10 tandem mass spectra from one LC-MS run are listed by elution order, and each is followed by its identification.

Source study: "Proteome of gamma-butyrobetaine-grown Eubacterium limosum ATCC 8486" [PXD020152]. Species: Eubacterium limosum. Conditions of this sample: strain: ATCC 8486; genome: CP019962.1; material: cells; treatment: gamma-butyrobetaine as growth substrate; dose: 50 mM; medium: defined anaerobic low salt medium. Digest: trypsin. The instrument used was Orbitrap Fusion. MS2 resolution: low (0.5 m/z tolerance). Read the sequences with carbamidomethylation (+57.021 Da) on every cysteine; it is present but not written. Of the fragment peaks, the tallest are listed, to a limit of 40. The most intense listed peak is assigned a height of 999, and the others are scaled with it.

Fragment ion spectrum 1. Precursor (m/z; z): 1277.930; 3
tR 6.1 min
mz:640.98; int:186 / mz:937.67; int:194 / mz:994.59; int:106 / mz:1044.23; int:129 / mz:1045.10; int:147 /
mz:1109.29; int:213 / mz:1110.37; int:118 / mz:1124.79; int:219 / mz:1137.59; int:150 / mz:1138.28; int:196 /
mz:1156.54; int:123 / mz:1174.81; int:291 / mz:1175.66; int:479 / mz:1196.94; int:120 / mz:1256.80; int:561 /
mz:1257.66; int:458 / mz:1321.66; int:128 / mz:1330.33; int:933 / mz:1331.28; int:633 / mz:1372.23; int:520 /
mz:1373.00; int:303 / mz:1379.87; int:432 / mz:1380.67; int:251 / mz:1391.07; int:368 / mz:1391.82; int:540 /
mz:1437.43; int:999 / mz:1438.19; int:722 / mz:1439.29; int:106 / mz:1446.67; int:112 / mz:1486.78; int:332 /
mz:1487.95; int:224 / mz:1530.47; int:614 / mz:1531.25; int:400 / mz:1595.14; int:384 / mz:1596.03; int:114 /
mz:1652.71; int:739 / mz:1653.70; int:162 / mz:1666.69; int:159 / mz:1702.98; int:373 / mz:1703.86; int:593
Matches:
1. LNSLTDESVDVFYTCTLCQSFAPSHVCVVTPER (fairly confident)
PTMs: only the fixed ones
Backbone bonds with an ion: 11 of 32
Assigned peaks: y(11)^2 (640.98) | y(16)^2 (937.67) | y(19)^2 (1124.79) | b(11)-NH3 (1156.54) | y(20)^2 (1174.81) | y(21)^2 (1256.80) | y(22)^2 (1330.33) | y(23)^2 (1379.87) | y(24)^2 or b(25)^2 (1437.43) | y(25)^2 or b(26)^2 (1486.78) | y(26)^2 (1530.47) | y(27)^2 (1595.14) | y(28)^2 (1652.71) | y(29)^2 (1702.98)

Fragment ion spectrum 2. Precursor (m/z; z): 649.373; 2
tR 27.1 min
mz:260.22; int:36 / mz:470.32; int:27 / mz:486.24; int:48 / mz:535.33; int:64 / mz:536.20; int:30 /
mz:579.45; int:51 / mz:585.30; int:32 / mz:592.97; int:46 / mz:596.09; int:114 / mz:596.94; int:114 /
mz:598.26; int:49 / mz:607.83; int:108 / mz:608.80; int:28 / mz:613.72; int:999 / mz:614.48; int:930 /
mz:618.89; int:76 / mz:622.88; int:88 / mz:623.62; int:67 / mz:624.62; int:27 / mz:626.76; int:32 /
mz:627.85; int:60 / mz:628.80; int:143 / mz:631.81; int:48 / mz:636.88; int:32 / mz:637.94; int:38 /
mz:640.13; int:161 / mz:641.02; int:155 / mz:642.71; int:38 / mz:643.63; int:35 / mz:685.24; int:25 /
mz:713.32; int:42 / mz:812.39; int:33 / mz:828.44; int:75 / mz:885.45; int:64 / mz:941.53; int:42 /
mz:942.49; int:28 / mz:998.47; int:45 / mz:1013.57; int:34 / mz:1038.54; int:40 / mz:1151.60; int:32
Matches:
1. IDKLDNLPEIK (confident)
PTMs: none
Backbone bonds with an ion: 8 of 10
Protein's organism: Eubacterium limosum
Assigned peaks: y(2) (260.22) | b(4) (470.32) | y(4) (486.24) | y(9)^2 (535.33) | b(5) (585.30) | y(10)^2 (592.97) | precursor-H2O^2 (640.13) | y(6) (713.32) | b(7) (812.39) | y(7) (828.44) | y(8) (941.53) | y(8) 13C (942.49) | b(9) (1038.54) | b(10) (1151.60)

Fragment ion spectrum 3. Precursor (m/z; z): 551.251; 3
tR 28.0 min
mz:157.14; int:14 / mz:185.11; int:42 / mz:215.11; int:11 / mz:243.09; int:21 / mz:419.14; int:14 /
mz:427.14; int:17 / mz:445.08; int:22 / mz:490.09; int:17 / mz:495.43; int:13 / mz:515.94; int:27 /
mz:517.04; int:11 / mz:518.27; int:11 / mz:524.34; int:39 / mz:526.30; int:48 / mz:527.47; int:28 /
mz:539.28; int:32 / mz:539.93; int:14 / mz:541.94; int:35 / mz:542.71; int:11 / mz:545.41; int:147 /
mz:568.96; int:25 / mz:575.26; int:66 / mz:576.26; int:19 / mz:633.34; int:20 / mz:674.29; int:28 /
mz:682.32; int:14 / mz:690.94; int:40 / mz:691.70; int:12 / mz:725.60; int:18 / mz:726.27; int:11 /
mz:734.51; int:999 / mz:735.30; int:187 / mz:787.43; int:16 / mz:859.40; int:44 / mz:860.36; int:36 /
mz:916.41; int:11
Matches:
1. AISDEFTHFNEEGR (confident)
PTMs: none
Backbone bonds with an ion: 5 of 13
Protein's organism: Eubacterium limosum
Assigned peaks: b(2) (185.11) | y(7)^2 (445.08) | precursor-H2O^3 (545.41) | y(9)^2 (568.96) | y(10)^2 (633.34) | y(11)^2 (690.94) | y(12)^2 (734.51)

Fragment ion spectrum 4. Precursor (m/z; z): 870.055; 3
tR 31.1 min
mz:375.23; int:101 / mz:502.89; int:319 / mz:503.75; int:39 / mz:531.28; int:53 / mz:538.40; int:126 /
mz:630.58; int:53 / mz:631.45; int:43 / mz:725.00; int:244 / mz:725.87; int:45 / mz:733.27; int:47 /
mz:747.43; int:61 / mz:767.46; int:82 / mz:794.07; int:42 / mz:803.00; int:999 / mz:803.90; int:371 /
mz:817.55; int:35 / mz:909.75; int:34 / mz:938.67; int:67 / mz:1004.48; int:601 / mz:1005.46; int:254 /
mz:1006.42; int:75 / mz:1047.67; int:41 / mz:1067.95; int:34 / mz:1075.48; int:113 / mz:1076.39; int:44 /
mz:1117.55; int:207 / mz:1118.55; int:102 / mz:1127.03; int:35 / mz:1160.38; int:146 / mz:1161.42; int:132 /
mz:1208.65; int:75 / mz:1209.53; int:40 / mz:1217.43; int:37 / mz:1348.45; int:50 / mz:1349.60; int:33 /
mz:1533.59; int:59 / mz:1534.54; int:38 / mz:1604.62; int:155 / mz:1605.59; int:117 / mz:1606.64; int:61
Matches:
1. ILECGCGPCIGMGQAPCTDGVSLR (confident)
PTMs: only the fixed ones
Backbone bonds with an ion: 12 of 23
Assigned peaks: y(3) (375.23) | y(9)^2 (502.89) | y(5) (531.28) | y(10)^2 (538.40) | y(14)^2 (725.00) | b(6) (733.27) | y(7) (747.43) | b(14)^2 (767.46) | b(15)^2 (803.00) | y(17)^2 (909.75) | y(18)^2 (938.67) | y(9) (1004.48) | y(9) 13C (1005.46) | b(20)^2 (1067.95) | y(10) (1075.48) | y(10) 13C (1076.39) | b(21)^2 (1117.55) | y(21)^2 (1127.03) | b(10) (1160.38) | b(10) 13C (1161.42) | b(23)-H2O^2 (1208.65) | b(11) (1217.43) | b(12) (1348.45) | b(12) 13C (1349.60) | b(14) (1533.59) | b(14) 13C (1534.54) | b(15) (1604.62) | b(15) 13C (1605.59)

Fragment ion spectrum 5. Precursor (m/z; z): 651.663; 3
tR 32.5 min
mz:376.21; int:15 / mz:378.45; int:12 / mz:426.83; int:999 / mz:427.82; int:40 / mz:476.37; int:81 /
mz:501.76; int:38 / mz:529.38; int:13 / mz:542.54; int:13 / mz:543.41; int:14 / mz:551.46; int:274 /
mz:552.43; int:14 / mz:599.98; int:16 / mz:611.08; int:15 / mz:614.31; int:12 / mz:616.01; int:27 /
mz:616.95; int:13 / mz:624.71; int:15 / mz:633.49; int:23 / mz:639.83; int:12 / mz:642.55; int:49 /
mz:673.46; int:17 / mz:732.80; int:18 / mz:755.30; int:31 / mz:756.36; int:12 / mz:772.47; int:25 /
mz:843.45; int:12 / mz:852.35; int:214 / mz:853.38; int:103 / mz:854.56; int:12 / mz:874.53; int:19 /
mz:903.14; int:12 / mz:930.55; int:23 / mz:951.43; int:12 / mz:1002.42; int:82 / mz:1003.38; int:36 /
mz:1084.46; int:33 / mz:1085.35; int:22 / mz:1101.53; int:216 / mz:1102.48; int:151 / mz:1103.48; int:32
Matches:
1. DFLINDNAVVPPAPEGER (fairly confident)
PTMs: none
Backbone bonds with an ion: 3 of 17
Protein's organism: Eubacterium limosum
Assigned peaks: y(8)^2 (426.83) | y(9)^2 (476.37) | b(9)^2 (501.76) | b(10)^2 (551.46) | y(7) (755.30) | y(7) 13C (756.36) | y(8) (852.35) | y(8) 13C (853.38) | b(9) (1002.42) | b(9) 13C (1003.38) | b(10)-NH3 (1084.46) | b(10)-NH3 13C (1085.35) | b(10) (1101.53) | b(10) 13C (1102.48)

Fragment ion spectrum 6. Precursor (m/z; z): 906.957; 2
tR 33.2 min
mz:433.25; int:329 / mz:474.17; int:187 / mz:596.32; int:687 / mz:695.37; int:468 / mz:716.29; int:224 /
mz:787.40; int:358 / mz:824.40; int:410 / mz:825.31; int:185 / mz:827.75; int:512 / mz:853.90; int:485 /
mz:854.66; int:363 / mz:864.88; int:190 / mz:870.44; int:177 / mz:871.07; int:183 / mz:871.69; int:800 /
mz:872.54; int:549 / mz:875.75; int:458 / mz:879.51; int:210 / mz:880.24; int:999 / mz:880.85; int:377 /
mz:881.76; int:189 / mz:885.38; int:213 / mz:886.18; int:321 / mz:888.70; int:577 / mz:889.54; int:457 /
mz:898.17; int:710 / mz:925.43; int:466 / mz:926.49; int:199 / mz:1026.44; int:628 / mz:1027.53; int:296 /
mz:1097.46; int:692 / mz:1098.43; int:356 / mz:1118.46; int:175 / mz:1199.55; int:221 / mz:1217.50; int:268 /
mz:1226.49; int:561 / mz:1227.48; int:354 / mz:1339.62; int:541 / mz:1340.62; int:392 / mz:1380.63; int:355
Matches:
1. VMSGVLEATTEVYNATK (confident)
PTMs: none
Backbone bonds with an ion: 9 of 16
Assigned peaks: y(4) (433.25) | b(5) (474.17) | y(5) (596.32) | y(6) (695.37) | b(7) (716.29) | b(8) (787.40) | y(7) (824.40) | y(7) 13C (825.31) | b(9)-H2O (870.44) | precursor-H2O^2 (898.17) | y(8) (925.43) | y(8) 13C (926.49) | y(9) (1026.44) | y(9) 13C (1027.53) | y(10) (1097.46) | y(10) 13C (1098.43) | b(11) (1118.46) | b(12)-H2O (1199.55) | b(12) (1217.50) | y(11) (1226.49) | y(11) 13C (1227.48) | y(12) (1339.62) | y(12) 13C (1340.62) | b(13) (1380.63)

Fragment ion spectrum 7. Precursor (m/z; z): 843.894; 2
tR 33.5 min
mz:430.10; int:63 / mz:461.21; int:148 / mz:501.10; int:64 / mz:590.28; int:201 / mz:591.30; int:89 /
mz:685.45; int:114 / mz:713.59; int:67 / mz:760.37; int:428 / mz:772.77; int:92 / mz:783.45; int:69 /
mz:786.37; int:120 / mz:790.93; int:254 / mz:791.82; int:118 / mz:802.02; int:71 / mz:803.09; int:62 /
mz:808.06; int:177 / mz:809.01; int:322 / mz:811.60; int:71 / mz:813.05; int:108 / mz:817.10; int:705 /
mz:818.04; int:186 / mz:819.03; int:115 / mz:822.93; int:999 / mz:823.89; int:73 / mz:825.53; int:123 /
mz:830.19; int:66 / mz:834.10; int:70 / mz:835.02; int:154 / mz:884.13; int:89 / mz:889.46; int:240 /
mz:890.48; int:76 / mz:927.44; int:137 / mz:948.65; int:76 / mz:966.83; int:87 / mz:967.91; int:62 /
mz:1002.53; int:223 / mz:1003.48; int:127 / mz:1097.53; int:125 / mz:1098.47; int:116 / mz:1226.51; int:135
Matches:
1. FYDCVLEGLEAQSR (fairly confident)
PTMs: only the fixed ones
Backbone bonds with an ion: 5 of 13
Protein's organism: Eubacterium limosum
Assigned peaks: y(4) (461.21) | y(5) (590.28) | y(5) 13C (591.30) | y(6)-H2O or b(5) (685.45) | y(7) (760.37) | precursor-H2O^2 (835.02) | y(8) (889.46) | y(8) 13C (890.48) | b(7) (927.44) | y(9) (1002.53) | y(9) 13C (1003.48) | b(9) (1097.53) | b(10) (1226.51)

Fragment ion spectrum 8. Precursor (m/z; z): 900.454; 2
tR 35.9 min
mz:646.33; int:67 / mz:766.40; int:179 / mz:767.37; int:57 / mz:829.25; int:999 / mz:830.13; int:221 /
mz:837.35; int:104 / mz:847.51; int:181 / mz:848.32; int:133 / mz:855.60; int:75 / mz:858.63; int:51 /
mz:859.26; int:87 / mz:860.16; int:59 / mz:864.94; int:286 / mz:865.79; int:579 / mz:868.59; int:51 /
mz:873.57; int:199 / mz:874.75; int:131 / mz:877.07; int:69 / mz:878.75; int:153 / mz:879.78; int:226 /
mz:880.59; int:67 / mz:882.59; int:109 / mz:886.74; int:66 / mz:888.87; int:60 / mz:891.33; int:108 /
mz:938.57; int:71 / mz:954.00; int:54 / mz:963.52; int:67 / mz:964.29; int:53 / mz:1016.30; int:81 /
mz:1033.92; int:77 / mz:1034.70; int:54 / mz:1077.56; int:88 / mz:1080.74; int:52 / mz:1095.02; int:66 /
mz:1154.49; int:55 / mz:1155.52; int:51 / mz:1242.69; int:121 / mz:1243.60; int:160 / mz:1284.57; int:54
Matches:
1. LAQDFATDTAPFLFSR (fairly confident)
PTMs: none
Backbone bonds with an ion: 4 of 15
Assigned peaks: b(6) (646.33) | y(6) (766.40) | y(6) 13C (767.37) | y(7) (837.35) | precursor-H2O^2 (891.33) | y(8) (938.57) | b(9) (963.52) | y(10) (1154.49) | y(10) 13C (1155.52)

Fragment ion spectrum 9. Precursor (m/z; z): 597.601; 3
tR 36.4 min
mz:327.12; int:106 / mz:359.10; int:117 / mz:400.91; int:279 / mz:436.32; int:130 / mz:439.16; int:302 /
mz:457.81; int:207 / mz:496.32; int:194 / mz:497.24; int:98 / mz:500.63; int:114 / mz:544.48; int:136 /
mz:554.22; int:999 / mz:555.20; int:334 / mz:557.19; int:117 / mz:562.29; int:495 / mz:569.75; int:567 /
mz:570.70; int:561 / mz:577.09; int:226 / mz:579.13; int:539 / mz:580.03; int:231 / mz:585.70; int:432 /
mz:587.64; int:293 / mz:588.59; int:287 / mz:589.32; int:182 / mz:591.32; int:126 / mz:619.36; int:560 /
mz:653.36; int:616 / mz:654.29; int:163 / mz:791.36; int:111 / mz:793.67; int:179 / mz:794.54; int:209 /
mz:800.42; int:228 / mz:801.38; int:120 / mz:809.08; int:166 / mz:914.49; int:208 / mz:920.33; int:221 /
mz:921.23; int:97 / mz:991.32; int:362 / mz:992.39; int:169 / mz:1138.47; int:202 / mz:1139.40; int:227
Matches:
1. GFNDDEIEAFVDYTR (confident)
PTMs: none
Backbone bonds with an ion: 9 of 14
Protein's organism: Eubacterium limosum
Assigned peaks: y(5)^2 (327.12) | y(6)^2 (400.91) | y(7)^2 (436.32) | y(3) (439.16) | b(9)^2 (496.32) | y(8)^2 (500.63) | y(4) (554.22) | y(4) 13C (555.20) | y(9)^2 (557.19) | b(10)^2 (569.75) | b(11)^2 (619.36) | y(5) (653.36) | y(5) 13C (654.29) | b(7) (791.36) | y(13)^2 (793.67) | y(6) (800.42) | y(6) 13C (801.38) | b(14)^2 (809.08) | b(8) (920.33) | b(8) 13C (921.23) | b(9) (991.32) | b(9) 13C (992.39) | b(10) (1138.47)

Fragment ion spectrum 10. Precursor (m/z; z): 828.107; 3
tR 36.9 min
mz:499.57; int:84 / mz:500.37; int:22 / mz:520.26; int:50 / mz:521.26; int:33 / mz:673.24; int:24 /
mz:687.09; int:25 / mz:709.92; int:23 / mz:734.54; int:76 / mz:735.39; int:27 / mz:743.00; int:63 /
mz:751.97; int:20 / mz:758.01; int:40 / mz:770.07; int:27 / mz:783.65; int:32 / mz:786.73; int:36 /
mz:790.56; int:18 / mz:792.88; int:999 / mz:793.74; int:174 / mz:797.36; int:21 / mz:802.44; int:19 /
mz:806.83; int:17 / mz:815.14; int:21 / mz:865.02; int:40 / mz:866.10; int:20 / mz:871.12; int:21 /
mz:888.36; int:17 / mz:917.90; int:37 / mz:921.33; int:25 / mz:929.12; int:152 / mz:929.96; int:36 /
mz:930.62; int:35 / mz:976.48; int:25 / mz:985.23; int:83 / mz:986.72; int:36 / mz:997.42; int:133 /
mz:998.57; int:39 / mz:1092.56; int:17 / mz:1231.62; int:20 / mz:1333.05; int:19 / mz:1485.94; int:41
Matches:
1. LEGNVIDASIGDSTLPQGINDIIK (fairly confident)
PTMs: none
Backbone bonds with an ion: 5 of 23
Assigned peaks: y(9)^2 (499.57) | b(14)^2 (687.09) | b(15)-H2O^2 (734.54) | y(15)^2 (792.88) | y(18)^2 (929.12) | y(19)-H2O^2 (976.48) | y(19)^2 (985.23) | y(9) (997.42) | y(9) 13C (998.57) | b(15) (1485.94)